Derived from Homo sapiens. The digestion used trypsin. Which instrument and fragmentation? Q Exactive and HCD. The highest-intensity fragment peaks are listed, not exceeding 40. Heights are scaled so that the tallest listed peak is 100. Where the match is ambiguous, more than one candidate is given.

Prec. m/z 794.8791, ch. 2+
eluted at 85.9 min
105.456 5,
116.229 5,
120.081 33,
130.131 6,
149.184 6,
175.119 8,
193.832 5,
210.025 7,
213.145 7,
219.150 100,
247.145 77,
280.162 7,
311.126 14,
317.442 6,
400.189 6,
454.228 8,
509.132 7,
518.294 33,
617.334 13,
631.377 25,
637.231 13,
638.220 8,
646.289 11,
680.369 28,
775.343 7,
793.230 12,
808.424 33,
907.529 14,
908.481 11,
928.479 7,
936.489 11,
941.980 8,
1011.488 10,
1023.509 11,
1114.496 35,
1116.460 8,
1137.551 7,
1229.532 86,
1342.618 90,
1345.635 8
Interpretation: VFLDCCNYITELR
Estimated probability: 0.99
Other contenders: none found
Theoretical neutral mass: 1587.7425 Da
Explained intensity: 64%
From protein: Complement C3 (C3, P01024)
Location: 723-735
Organism: Homo sapiens
Precursor neutral mass: 1587.744 Da
Order not shown by the fragments: V1-F2, N7-Y8, T10-L12
Annotated peaks: 219.150 is a2; 1342.618 is y11; 1229.532 is y10; 247.145 is b2; 1114.496 is y9; 518.294 is y4; 120.081 is immonium F; 631.377 is y5; 908.481 is y7; 1011.488 is y8; 175.119 is y1